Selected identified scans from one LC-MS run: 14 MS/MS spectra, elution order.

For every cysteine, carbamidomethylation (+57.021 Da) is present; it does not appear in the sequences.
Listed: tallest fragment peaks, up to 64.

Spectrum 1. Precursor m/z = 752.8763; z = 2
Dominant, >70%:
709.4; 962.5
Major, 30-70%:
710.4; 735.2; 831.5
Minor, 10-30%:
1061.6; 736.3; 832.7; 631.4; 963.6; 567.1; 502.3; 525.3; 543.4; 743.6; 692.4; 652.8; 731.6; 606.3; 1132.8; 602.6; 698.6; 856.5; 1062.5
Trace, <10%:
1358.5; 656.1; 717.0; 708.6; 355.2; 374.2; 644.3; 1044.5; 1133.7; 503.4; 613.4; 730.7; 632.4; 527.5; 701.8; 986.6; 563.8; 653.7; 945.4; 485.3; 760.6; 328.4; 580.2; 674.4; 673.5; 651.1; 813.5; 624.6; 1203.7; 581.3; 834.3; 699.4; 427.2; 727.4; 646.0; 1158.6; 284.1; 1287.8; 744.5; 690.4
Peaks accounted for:
284.1	b3-H2O
355.2	b4-H2O
374.2	y3
485.3	y4-NH3
502.3	y4
503.4	y4 isotope
525.3	b6-H2O
543.4	b6
567.1	y10++
602.6	y11++
613.4	y5-H2O
631.4	y5
632.4	y5 isotope
652.8	y12++
674.4	b7
708.6	y13-H2O++
727.4	b8-H2O
813.5	y7-H2O
831.5	y7
832.7	y7 isotope
856.5	b9-H2O
945.4	y8-NH3
962.5	y8
963.6	y8 isotope
1044.5	y9-NH3
1061.6	y9
1062.5	y9 isotope
1132.8	y10
1133.7	y10 isotope
1203.7	y11
Leading candidate: AETAAVMAEEQRAK - 0.99
Molecular formula: C61H105N19O23S; Calculated mass: 1503.7351 Da; Cleavages seen: 9 of 13; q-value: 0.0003; Order taken from the database: A1-E2, A8-E9, R12-K14

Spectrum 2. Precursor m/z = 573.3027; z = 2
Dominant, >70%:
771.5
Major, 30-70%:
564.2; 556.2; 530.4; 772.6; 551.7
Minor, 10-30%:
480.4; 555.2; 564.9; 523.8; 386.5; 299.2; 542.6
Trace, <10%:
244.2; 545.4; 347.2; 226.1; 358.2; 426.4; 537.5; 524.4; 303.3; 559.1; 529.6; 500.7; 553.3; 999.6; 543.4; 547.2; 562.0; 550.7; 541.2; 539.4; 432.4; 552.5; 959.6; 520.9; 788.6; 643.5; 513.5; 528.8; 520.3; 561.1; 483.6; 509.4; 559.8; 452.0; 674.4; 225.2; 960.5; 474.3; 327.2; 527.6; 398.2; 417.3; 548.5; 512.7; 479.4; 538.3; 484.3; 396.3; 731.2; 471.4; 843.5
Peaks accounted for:
226.1	b3-H2O
244.2	b3
303.3	y2
347.2	a4
358.2	b4-NH3
386.5	y6++
432.4	y3
480.4	y8++
523.8	y9++
545.4	y4
564.2	prec-H2O++
674.4	y5
771.5	y6
772.6	y6 isotope
843.5	b8
959.6	y8
960.5	y8 isotope
999.6	b9
Leading candidate: VSGMPEIERK - 0.99
Molecular formula: C48H84N14O16S; Calculated mass: 1144.5910 Da; Cleavages seen: 9 of 9; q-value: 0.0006; Order taken from the database: none

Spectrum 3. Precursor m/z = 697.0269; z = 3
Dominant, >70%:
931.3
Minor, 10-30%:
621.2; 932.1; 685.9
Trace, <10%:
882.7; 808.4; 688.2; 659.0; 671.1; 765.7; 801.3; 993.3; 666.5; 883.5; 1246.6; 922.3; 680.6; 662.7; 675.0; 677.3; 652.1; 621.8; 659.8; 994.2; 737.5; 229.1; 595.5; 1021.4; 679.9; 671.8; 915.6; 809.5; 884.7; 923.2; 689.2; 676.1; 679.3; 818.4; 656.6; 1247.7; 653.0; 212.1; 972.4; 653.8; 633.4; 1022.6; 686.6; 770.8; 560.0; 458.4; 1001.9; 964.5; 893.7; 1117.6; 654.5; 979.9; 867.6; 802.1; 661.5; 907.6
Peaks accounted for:
229.1	b2
595.5	y11++
621.2	y17+++
652.1	y12++
765.7	y14++
801.3	y15++
882.7	y16++
931.3	y17++
Leading candidate: NNPYANIIAVRKGEEDSAK - 0.90
Molecular formula: C89H145N27O31; Calculated mass: 2088.0600 Da; Cleavages seen: 6 of 18; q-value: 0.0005; Order taken from the database: N6-I7, A9-K19

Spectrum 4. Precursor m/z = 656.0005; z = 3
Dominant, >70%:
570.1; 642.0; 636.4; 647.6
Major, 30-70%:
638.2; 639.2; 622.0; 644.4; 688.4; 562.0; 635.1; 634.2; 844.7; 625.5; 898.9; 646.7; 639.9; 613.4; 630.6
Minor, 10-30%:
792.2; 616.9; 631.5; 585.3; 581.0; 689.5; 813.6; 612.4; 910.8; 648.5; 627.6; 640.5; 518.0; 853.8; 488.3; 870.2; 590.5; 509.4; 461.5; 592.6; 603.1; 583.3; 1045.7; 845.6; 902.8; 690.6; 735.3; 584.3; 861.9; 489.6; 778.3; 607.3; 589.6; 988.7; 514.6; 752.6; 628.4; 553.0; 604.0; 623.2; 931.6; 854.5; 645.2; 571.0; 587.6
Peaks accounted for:
488.3	y4
562.0	b12++
590.5	b13++
639.9	b14++
688.4	y6
689.5	y6 isotope
735.3	b7
792.2	b8
844.7	y8
845.6	y8 isotope
853.8	b18++
910.8	b19++
931.6	y9
988.7	y10
1045.7	y11
Leading candidate: SSRFGEAGEGGSGVTVVELK - 0.99
Molecular formula: C83H136N24O31; Calculated mass: 1964.9803 Da; Cleavages seen: 11 of 19; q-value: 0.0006; Order taken from the database: S1-A7, T15-V16, V17-E18

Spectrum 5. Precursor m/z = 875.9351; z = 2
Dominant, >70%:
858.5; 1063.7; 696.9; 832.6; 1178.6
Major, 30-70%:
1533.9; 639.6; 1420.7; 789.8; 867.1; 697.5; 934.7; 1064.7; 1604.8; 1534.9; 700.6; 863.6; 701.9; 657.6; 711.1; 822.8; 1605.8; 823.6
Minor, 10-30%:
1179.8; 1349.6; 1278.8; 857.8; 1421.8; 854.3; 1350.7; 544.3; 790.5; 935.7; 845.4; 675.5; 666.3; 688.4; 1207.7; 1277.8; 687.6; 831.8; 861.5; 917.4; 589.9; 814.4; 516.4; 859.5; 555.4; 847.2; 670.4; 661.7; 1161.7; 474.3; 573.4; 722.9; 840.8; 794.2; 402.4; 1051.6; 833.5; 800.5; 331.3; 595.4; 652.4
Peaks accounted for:
331.3	y3 or a4
402.4	y4
474.3	b5
555.4	b6-H2O
573.4	b6
589.9	y11++
639.6	y12++
670.4	b7-H2O
675.5	b13++
688.4	b7
696.9	y13++
700.6	y7
711.1	b14++
840.8	y16++
863.6	y8
867.1	prec-H2O++
934.7	y9
935.7	y9 isotope
1051.6	b10
1063.7	y10
1064.7	y10 isotope
1161.7	y11-NH3
1178.6	y11
1179.8	y11 isotope
1207.7	b11
1277.8	y12
1278.8	b12
1349.6	b13
1350.7	b13 isotope
1420.7	b14
1421.8	b14 isotope
1533.9	b15
1534.9	b15 isotope
1604.8	b16
1605.8	b16 isotope
Leading candidate: ATADDVDEAYRAAALAK - 0.99
Molecular formula: C74H119N21O28; Calculated mass: 1749.8533 Da; Cleavages seen: 14 of 16; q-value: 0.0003; Order taken from the database: T2-D4

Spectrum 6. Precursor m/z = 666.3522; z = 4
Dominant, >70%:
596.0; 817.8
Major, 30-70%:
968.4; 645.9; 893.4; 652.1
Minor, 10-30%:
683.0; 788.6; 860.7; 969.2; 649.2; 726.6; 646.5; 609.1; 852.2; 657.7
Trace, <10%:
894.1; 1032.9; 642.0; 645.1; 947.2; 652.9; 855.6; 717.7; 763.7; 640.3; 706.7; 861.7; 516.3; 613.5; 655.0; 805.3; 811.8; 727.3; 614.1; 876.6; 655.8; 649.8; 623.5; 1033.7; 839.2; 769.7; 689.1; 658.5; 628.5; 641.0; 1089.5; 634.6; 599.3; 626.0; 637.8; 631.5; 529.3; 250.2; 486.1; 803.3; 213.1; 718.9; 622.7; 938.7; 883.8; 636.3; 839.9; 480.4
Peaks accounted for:
213.1	b2
486.1	b5
599.3	b6
645.9	y18+++
683.0	y19-H2O+++ or y19-NH3+++
718.9	y13++
726.6	y20+++
788.6	y22+++ or b15-H2O++
817.8	y23+++
855.6	y16++
968.4	y18++
1032.9	y19++
Leading candidate: VLSGEIEPQTGDVHMSPGERLAVLK - 0.90
Molecular formula: C115H192N32O38S; Calculated mass: 2661.3796 Da; Cleavages seen: 6 of 24; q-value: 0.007; Order taken from the database: V1-L2, S3-E5, P8-Q9, T10-D12, V13-K25

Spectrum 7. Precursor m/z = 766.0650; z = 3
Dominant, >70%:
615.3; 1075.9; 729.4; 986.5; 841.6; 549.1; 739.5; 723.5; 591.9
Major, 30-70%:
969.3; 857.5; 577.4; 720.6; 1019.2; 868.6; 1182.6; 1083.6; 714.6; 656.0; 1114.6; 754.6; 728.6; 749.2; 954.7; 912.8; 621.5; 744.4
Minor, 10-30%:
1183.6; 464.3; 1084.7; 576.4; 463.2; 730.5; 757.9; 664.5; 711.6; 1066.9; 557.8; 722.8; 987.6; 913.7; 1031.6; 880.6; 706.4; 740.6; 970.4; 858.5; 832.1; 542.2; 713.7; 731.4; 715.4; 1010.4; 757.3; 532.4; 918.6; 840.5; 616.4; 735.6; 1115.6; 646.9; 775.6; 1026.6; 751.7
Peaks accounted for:
591.9	b11++
615.3	y5
616.4	y5 isotope
646.9	b12-H2O++
656.0	b12++
664.5	y12++
720.6	b13++
729.4	y6
730.5	y6 isotope
739.5	b6
740.6	b6 isotope
775.6	b14-H2O++
840.5	a7 or y7-NH3
841.6	b15++
857.5	y7
858.5	y7 isotope
868.6	b7
954.7	b17++
986.5	y8
987.6	y8 isotope
1019.2	b18++
1026.6	b9
1075.9	b19++
1083.6	b10
1084.7	b10 isotope
1114.6	y9
1115.6	y9 isotope
1182.6	b11
1183.6	b11 isotope
Leading candidate: DIQRLIETGGVQEQNPEELK - 0.99
Molecular formula: C97H162N28O36; Calculated mass: 2295.1707 Da; Cleavages seen: 13 of 19; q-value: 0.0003; Order taken from the database: D1-I6, P16-E17

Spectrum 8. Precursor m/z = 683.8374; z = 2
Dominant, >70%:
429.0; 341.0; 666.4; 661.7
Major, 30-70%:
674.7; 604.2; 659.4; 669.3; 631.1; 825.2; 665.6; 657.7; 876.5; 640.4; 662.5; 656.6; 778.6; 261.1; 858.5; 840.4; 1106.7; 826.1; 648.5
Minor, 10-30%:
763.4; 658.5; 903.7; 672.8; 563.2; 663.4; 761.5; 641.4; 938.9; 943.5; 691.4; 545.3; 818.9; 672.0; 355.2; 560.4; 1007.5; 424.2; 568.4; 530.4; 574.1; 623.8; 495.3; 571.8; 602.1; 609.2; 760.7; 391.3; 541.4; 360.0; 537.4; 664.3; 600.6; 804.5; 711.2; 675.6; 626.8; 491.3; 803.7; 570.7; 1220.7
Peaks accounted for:
261.1	y2
491.3	y4
545.3	b5-H2O
563.2	b5
659.4	b6-NH3
674.7	prec-H2O++
691.4	y6
763.4	b7
804.5	y7
858.5	b8-H2O or y8-NH3
876.5	b8
1007.5	b9
1106.7	b10
1220.7	b11
Leading candidate: AYEQALSLMVNQ - 0.99
Molecular formula: C59H95N15O20S; Calculated mass: 1365.6599 Da; Cleavages seen: 7 of 11; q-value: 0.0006; Order taken from the database: A1-A5

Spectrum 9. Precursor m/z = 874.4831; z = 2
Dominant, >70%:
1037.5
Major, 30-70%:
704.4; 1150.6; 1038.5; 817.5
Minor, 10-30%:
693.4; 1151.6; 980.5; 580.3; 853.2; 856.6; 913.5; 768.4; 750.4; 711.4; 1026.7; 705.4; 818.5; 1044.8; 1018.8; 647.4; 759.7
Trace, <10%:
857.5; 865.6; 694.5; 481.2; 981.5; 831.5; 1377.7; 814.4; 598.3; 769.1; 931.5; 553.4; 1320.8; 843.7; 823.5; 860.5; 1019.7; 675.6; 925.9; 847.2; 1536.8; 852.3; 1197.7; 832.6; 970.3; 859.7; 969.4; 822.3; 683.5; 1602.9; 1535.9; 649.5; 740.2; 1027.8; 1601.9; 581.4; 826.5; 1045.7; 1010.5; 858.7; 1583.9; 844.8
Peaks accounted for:
580.3	b7-H2O
598.3	b7
647.4	y6
683.5	a8
693.4	b8-H2O
694.5	b8-H2O isotope
704.4	y7
705.4	y7 isotope
711.4	b8
750.4	b9-H2O
768.4	b9 or y16++
817.5	y8
818.5	y8 isotope
865.6	prec-H2O++
913.5	b10-H2O
931.5	b10
980.5	y9
981.5	y9 isotope
1026.7	b11-H2O
1027.8	b11-H2O isotope
1037.5	y10
1038.5	y10 isotope
1150.6	y11
1151.6	y11 isotope
1320.8	y13
1377.7	y14
1535.9	y16
1536.8	y16 isotope
1583.9	b17-H2O
1601.9	b17
1602.9	b17 isotope
Leading candidate: LVGTGGLLGYLGTNDAVK - 0.99
Molecular formula: C78H130N20O25; Calculated mass: 1746.9516 Da; Cleavages seen: 10 of 17; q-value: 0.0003; Order taken from the database: L1-V2, G3-T4, G6-L7, T13-V17

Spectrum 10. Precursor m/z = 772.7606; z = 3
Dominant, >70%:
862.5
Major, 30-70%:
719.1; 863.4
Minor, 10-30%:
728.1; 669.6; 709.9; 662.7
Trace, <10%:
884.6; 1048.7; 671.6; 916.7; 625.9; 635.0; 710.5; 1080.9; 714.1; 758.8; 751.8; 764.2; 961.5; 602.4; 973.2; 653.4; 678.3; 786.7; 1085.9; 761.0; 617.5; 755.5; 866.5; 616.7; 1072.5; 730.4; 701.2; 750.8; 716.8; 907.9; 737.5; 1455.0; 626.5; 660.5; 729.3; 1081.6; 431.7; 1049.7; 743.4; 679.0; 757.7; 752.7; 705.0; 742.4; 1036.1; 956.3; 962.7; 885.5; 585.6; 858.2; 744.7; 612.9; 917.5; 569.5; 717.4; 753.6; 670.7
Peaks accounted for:
431.7	y7++
602.4	y5
635.0	b12++
669.6	b13-H2O++
719.1	b14-H2O++
728.1	b14++
858.2	b16++
862.5	y7
863.4	y7 isotope
866.5	b8-H2O
884.6	b8
885.5	b8 isotope
961.5	y8
962.7	y8 isotope
1036.1	b19++
1048.7	y9
1049.7	y9 isotope
1455.0	b14
Leading candidate: ETGRLTLLPSTVSVPYPVCVK - 0.90
Molecular formula: C104H174N26O31S; Calculated mass: 2315.2559 Da; Cleavages seen: 6 of 20; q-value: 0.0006; Order taken from the database: E1-L8, P9-V12, P15-Y16, P17-C19, V20-K21

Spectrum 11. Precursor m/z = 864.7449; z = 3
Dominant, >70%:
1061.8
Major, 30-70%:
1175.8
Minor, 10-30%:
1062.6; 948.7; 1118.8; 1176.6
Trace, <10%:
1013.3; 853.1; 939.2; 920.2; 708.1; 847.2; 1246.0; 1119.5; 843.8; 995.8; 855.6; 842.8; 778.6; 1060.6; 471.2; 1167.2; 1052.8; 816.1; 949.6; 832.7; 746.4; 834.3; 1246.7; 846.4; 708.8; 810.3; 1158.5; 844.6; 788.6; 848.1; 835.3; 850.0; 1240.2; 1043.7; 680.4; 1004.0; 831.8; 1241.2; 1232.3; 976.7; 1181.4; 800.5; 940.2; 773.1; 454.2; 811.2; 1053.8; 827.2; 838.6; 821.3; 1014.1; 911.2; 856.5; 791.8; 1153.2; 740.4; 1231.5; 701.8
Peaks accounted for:
471.2	b4
853.1	y7
855.6	y14++
920.2	y15++
948.7	y16++
1013.3	y17++
1061.8	y18++
1062.6	y9-H2O
1118.8	y19++
1175.8	y20++
Leading candidate: IENNPEGEEEEELINFGRQFAK - 0.90
Molecular formula: C112H170N30O41; Calculated mass: 2591.2140 Da; Cleavages seen: 8 of 21; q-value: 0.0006; Order taken from the database: I1-E2, E9-N15, F16-K22

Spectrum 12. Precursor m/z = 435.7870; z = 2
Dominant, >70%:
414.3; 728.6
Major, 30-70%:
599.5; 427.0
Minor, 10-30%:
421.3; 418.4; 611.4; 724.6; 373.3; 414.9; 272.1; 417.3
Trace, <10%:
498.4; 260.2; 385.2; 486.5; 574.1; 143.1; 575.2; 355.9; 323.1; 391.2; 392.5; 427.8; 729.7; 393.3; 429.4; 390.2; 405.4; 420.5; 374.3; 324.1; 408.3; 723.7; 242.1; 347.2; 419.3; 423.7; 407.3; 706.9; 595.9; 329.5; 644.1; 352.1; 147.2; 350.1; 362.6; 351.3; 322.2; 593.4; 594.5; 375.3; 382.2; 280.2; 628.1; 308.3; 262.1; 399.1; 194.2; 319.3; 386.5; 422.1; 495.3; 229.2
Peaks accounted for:
147.2	y1
260.2	y2
373.3	y3
374.3	y3 isotope
427.0	prec-H2O++
498.4	b5
593.4	b6-H2O
611.4	b6
724.6	b7
Leading candidate: IEIAALLK - 0.85
Molecular formula: C41H75N9O11; Calculated mass: 869.5586 Da; Cleavages seen: 3 of 7; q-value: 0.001; Order taken from the database: I1-A5

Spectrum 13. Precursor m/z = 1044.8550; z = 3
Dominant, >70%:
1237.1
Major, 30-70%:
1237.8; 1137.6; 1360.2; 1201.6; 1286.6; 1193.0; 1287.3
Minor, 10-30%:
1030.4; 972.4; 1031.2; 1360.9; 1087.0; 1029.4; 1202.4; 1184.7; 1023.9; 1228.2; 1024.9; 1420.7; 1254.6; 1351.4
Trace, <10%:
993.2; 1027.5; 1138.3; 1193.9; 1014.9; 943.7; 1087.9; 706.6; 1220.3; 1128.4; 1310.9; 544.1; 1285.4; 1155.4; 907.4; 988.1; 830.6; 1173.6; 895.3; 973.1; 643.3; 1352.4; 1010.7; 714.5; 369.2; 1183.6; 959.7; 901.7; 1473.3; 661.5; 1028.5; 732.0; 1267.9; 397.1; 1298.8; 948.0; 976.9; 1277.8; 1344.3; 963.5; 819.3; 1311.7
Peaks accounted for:
643.3	b6-H2O
661.5	b6
706.6	y12++
714.5	b7-H2O
830.6	y14++
972.4	y16++
1029.4	y17++
1087.0	y18++
1137.6	y19++
1138.3	b20++
1173.6	b11-NH3
1201.6	y20++
1237.1	y21++
1286.6	y22++
1287.3	b12
1360.2	y23++
Leading candidate: EDGIFVAQTDNPWFTPELITNVQRDVK - 0.90
Molecular formula: C141H214N36O45; Calculated mass: 3131.5564 Da; Cleavages seen: 12 of 26; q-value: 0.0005; Order taken from the database: E1-I4, F14-T15, P16-T20, N21-K27

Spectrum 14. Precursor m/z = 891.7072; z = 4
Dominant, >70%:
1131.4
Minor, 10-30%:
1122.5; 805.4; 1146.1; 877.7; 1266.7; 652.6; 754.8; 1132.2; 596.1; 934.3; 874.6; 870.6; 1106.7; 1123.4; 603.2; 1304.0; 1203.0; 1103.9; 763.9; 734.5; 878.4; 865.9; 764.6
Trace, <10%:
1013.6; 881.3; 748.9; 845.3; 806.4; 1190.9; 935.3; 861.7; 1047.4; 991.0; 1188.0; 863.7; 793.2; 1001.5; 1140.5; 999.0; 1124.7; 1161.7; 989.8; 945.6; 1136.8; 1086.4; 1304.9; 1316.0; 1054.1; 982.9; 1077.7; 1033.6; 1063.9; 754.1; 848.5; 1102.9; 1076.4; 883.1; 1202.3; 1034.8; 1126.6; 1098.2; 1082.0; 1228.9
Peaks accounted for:
596.1	b10++
652.6	b11++
734.5	y6
793.2	b14++
805.4	y7
806.4	y7 isotope
877.7	b23+++
934.3	y8
935.3	y8 isotope
945.6	b8-NH3
1033.6	y9
1077.7	b9
1131.4	y20++
1161.7	y10
1190.9	b10
1202.3	b21++
1316.0	b23++
Leading candidate: YRSQNIVTDLLPALDSFERALQVEADNEQTK - 0.99
Molecular formula: C154H247N43O54; Calculated mass: 3562.7904 Da; Cleavages seen: 9 of 30; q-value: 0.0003; Order taken from the database: Y1-D9, P12-L14, D15-L21, D26-K31

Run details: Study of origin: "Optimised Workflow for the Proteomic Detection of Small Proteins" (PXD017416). Sample origin: Bacillus subtilis subsp. subtilis str. 168. It compares small protein enrichment on small-pore solid phase material, alternative proteases to trypsin (Lys-C, Arg-C, chymotrypsin) and a proteogenomic search database, and applies the protocol to cells grown under 14 conditions. The sample: strain: 168 trp+; material: cells; extract: Lys-C digest; method: LTQ Orbitrap Elite, CID. Cleavage enzyme: trypsin. Frag. method: CID. Fragment tolerance: 0.5 m/z.